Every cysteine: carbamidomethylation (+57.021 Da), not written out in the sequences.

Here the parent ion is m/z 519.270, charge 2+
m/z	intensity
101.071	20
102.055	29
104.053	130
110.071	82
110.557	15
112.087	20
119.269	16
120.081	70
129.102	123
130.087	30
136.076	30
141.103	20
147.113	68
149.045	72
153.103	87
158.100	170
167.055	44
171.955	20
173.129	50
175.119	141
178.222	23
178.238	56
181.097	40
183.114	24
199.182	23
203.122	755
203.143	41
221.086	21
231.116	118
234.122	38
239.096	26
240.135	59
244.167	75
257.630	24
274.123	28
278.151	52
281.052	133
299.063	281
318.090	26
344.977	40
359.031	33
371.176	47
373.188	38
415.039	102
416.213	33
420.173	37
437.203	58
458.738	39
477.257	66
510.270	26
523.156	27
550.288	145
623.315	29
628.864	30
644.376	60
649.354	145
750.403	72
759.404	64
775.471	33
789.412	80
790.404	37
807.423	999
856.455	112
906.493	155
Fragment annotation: y1 (175.119); y3 (437.203); y4 (550.288); y5 (649.354); y6 (750.403); y7 (807.423); y8 (906.493); b2 (231.116); y3-NH3 (420.173); y7-H2O (789.412); y7-NH3 (790.404); b4-H2O (371.176); a2 (203.122); prec-H2O(2+) (510.270); imm(M) (104.053); imm(R-NH3) (112.087)
Proposed peptides:
#1 MVGTVIMMR - 99%
Modified residues: none | Chemical formula: C43H80N12O11S3 | Share of listed intensity explained: 53% | Backbone bonds with an ion: 7 of 8 | Source protein: Hippocalcin-like protein 4 (Hpcal4, Q8BGZ1) | Position in protein: 131-139 | Taxon: Mus musculus | Precursor neutral mass: 1036.525 Da | Order taken from the database: none

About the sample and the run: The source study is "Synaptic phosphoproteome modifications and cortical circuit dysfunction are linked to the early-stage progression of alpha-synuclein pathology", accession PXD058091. Material from Mus musculus was analysed. Experimental condition: strain: C57; material: sensorimotor cortex homogenate; treatment: alpha-synuclein preformed fibrils; time: 3 months post-injection; extract: phosphopeptide enrichment (PolyMAC). Proteins were cut into peptides with trypsin. Spectra from Orbitrap Fusion Lumos, fragmentation method HCD.